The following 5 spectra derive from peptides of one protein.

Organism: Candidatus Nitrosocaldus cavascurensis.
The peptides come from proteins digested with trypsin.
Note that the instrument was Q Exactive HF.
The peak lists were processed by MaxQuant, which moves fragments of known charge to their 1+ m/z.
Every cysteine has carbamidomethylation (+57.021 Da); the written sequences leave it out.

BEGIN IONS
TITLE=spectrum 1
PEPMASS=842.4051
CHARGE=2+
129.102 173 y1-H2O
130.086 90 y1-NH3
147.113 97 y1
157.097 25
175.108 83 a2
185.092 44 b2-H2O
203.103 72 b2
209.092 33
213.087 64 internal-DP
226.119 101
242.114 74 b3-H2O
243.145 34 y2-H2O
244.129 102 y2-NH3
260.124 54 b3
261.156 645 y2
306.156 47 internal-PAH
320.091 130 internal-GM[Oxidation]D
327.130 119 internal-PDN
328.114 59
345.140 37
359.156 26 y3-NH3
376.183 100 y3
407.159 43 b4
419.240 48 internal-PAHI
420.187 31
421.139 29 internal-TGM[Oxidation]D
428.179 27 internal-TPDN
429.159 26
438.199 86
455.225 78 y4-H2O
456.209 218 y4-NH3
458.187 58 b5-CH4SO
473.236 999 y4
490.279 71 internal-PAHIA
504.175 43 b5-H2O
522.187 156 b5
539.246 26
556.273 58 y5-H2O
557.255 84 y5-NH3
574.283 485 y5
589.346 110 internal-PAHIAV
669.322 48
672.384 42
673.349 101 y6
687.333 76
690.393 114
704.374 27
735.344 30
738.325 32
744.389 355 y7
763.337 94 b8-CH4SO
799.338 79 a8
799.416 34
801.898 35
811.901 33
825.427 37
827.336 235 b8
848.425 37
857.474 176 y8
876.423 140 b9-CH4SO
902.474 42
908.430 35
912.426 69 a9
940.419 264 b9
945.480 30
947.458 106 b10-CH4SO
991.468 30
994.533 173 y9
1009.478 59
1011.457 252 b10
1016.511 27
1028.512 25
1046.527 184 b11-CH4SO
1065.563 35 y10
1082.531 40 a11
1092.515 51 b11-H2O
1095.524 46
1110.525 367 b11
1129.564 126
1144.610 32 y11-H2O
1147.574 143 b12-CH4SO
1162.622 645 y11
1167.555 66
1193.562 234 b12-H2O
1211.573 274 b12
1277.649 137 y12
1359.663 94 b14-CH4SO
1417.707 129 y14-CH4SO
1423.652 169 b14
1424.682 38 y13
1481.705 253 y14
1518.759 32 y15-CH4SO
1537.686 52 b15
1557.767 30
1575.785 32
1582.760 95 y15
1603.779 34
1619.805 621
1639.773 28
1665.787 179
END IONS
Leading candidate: TTGM[Oxidation]DPAHIAVTPDNK
Conf.: 0.99

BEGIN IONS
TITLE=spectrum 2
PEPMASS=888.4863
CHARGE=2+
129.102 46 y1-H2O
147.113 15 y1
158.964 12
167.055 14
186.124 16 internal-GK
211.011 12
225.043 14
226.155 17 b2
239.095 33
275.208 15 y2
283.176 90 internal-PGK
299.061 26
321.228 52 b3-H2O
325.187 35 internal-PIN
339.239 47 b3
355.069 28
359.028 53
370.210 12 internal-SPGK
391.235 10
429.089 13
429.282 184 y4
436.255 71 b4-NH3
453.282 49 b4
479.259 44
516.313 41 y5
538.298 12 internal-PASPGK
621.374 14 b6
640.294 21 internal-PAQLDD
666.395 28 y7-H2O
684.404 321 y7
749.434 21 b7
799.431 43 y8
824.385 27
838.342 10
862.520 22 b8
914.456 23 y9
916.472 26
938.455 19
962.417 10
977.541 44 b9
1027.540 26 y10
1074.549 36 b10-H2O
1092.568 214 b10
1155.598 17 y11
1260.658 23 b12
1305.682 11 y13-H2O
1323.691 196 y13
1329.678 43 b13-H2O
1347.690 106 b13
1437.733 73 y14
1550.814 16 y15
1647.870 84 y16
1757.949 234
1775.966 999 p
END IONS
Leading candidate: KPINPAQLDDPASPGKK
Conf.: 0.99

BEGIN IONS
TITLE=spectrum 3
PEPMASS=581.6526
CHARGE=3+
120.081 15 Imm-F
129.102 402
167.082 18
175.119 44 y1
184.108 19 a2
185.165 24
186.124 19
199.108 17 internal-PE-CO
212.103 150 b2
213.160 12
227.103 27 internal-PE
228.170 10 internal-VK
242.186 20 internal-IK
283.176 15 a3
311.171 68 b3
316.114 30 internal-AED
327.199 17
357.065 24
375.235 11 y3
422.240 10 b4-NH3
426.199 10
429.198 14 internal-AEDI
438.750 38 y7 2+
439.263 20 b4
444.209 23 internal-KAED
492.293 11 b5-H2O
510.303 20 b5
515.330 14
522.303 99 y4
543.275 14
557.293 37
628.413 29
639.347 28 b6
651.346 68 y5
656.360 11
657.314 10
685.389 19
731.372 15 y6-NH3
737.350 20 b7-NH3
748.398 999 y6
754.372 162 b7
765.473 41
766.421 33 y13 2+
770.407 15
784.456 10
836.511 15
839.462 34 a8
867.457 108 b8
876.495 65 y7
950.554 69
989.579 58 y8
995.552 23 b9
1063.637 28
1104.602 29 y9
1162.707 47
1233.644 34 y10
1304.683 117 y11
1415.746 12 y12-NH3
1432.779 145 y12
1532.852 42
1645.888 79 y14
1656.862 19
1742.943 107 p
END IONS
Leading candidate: PNVKAEDIKPEFSIR
Conf.: 0.99

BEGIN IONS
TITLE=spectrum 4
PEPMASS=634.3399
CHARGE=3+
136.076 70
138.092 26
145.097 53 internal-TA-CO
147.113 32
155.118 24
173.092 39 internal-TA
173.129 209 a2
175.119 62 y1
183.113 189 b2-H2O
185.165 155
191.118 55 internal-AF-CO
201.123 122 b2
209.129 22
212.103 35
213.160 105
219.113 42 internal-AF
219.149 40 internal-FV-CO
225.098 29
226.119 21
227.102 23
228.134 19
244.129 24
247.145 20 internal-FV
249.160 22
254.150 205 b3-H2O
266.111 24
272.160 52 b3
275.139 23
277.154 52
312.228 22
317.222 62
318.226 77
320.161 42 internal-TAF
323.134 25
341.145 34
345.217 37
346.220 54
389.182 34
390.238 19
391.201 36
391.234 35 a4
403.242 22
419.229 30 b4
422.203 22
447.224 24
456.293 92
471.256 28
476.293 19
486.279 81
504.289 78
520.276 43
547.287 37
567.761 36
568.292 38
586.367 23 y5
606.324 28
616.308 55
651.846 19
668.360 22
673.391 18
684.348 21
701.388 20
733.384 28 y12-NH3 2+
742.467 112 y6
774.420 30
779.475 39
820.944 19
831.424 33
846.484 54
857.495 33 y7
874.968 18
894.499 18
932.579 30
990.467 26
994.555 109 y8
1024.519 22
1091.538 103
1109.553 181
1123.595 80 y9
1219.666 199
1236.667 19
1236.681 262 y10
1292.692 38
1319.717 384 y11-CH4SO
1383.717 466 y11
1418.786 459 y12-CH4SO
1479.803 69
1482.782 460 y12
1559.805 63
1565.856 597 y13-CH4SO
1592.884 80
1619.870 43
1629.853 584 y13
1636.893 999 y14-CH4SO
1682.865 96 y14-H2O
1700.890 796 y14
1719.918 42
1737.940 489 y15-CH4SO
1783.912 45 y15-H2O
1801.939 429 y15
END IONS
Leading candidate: VTAFVM[Oxidation]LEHDRLLQGR
Conf.: 0.99

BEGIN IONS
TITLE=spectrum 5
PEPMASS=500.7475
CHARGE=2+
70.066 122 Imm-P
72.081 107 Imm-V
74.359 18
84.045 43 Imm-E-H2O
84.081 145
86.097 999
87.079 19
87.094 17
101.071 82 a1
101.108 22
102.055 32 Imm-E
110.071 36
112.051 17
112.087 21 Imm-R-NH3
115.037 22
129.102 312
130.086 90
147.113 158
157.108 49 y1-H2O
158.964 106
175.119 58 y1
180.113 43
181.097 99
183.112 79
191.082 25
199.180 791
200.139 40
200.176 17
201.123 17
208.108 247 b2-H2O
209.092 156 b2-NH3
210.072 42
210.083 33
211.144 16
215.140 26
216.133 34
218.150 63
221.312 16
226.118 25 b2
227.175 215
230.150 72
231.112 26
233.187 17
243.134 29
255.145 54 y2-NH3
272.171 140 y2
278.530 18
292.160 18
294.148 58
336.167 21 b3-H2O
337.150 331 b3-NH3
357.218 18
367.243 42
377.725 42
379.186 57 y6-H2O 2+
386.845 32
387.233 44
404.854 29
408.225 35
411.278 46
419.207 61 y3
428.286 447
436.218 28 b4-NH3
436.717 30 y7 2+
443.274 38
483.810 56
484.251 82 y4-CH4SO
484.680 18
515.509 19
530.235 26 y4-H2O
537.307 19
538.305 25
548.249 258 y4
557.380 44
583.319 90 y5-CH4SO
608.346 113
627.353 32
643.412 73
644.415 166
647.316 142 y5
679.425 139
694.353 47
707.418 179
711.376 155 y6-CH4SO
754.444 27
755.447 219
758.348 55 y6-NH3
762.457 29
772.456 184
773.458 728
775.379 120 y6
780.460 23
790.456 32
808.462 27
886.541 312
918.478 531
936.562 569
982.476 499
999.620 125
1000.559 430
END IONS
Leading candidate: QPQVEM[Oxidation]PR
Conf.: 0.99

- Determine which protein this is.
  YNCE-like beta-propeller domain-containing protein (NCAV_0415, A0A2K5APS5).

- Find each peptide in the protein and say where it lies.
  QPQVEMPR (161-168), TTGMDPAHIAVTPDNK (400-415), PNVKAEDIKPEFSIR (438-452), KPINPAQLDDPASPGKK (494-510), VTAFVMLEHDRLLQGR (532-547).

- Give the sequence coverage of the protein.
  72 of the 716 residues, or 10%.